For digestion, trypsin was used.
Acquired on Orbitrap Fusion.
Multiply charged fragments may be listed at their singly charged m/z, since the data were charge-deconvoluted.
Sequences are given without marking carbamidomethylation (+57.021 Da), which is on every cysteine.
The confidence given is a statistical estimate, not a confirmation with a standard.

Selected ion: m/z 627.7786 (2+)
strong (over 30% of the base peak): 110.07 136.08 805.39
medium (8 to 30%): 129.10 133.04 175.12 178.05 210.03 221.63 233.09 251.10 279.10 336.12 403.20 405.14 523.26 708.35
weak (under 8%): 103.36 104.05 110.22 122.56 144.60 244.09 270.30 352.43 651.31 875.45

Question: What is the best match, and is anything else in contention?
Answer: YDGNPGQANYR - very high, 99%

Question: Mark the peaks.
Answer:
805.39 → y7
136.08 → imm. Y
279.10 → b2
708.35 → y6
403.20 → y7^2+
175.12 → y1
251.10 → a2
336.12 → b3
523.26 → y4
651.31 → y5

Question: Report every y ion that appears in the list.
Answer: y1, y4, y5, y6 and y7.

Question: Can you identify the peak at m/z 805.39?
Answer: The ion at m/z 805.39 is y7, corresponding to the last 7 residues (PGQANYR), charge 1+.

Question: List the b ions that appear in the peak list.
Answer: b2 and b3.